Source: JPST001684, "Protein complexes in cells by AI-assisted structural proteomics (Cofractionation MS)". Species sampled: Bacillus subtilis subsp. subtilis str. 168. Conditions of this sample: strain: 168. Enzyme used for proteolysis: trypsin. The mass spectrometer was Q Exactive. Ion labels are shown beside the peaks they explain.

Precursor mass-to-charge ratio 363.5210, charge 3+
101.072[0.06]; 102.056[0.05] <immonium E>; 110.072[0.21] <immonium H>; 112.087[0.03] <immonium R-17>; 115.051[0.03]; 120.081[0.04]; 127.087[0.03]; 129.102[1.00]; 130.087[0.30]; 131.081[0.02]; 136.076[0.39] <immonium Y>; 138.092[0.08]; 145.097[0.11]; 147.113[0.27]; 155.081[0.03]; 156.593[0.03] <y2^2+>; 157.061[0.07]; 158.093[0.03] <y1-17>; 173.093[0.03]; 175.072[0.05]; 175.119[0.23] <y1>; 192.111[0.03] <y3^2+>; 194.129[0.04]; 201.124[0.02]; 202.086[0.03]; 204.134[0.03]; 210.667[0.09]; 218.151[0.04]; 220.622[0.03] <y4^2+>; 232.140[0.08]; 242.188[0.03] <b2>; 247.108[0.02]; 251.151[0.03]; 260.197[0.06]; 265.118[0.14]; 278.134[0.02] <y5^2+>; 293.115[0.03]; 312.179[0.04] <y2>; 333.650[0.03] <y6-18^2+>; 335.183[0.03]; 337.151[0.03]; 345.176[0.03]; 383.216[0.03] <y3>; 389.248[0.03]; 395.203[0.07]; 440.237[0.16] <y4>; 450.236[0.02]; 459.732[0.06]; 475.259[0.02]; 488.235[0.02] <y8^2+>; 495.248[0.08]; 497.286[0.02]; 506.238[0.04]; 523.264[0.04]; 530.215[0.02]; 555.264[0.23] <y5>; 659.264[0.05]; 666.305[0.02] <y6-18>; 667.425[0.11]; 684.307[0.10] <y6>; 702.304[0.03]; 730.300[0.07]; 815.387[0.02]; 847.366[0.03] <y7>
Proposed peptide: LKYEN(+0.98)GAHR
Estimated probability: 0.99
Modified residues: deamidation on N5; Calculated monoisotopic mass: 1087.5411 Da; Precursor mass error: +0.1 ppm; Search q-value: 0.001; Source protein: Peptide chain release factor 1 (prfA, P45872); Taxon: Bacillus subtilis; Neutral mass: 1087.541 Da